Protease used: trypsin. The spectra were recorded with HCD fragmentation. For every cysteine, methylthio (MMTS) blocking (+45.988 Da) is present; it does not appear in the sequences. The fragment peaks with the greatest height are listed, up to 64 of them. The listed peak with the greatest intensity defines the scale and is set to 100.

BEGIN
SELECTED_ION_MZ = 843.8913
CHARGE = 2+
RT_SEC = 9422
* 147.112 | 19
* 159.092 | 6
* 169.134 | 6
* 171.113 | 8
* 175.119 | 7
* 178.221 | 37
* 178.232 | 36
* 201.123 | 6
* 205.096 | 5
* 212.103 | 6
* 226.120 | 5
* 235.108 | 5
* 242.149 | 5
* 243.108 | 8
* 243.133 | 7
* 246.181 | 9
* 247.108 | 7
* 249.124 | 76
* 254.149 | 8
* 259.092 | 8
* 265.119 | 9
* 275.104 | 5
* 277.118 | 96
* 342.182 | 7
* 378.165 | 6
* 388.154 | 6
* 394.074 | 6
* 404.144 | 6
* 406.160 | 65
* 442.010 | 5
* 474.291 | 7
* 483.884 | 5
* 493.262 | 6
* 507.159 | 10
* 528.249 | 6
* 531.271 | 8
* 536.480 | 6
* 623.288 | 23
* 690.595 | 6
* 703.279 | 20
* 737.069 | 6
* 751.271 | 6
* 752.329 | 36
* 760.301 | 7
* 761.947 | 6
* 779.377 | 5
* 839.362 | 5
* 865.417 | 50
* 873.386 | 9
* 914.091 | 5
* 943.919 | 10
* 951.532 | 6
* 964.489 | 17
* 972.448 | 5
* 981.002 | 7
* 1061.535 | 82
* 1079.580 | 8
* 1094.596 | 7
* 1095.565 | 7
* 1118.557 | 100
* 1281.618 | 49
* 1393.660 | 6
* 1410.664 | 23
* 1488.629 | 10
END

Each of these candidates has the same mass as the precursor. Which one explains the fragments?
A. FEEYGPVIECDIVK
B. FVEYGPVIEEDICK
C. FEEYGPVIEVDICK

Answer: A
Count the b and y ions that match: 14 for A, 1 for B and 12 for C.

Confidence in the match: confident, 99%
Fragment matches: {"y1": 147.112, "internal IE": 243.133, "y2": 246.181, "a2": 249.124, "internal GPV": 254.149, "internal EE": 259.092, "b2": 277.118, "a3": 378.165, "b3-H2O": 388.154, "internal ECD": 394.074, "b3": 406.160, "y4": 474.291, "internal IECD": 507.159, "y9++": 531.271, "y5": 623.288, "internal PVIECD": 703.279, "y6": 752.329, "y7": 865.417, "y8": 964.489, "y9": 1061.535, "y10": 1118.557, "y11": 1281.618, "y12": 1410.664}